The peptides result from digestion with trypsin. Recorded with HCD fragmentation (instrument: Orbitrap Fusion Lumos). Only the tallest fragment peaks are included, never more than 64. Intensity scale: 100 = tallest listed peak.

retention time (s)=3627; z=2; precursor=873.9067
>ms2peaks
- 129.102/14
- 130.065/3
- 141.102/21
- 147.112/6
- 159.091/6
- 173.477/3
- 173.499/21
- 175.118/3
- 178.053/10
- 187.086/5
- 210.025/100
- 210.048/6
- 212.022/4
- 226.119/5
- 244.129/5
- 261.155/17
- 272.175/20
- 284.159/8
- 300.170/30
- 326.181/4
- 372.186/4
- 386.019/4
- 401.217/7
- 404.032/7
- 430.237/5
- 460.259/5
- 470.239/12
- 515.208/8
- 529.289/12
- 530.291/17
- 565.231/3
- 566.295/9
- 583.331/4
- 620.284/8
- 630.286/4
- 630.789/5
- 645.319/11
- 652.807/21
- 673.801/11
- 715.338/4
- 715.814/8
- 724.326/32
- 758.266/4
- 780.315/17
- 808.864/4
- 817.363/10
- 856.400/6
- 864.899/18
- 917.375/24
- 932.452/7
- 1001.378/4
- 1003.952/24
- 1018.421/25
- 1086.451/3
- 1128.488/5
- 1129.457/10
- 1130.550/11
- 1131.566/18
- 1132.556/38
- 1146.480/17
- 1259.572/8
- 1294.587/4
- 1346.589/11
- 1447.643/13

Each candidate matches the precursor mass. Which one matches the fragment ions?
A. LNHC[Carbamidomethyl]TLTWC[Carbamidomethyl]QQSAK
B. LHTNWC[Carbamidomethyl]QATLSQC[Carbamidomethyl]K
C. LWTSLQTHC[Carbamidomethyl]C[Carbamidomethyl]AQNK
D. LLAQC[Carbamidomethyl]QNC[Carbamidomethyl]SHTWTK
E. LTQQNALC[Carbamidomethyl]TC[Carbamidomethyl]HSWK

C

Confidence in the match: very high, 99%
Peak labels:
147.112 y_1+
261.155 y_2+
460.259 y_4+
620.284 y_5+
780.315 y_6+
917.375 y_7+
1018.421 y_8+
1146.480 y_9+
1259.572 y_10+
630.286 y_10++
1346.589 y_11+
673.801 y_11++
1447.643 y_12+
724.326 y_12++
817.363 y_13++
300.170 b_2+
401.217 b_3+
129.102 y_1-H2O+
244.129 y_2-NH3+
372.186 y_3-NH3+
1001.378 y_8-NH3+
1129.457 y_9-NH3+
565.231 y_9-NH3++
715.814 y_12-NH3++
808.864 y_13-NH3++
470.239 b_4-H2O+
583.331 b_5-H2O+
272.175 a_2+
864.899 prec-H2O++
159.091 immonium W
630.789 y_10++ isotope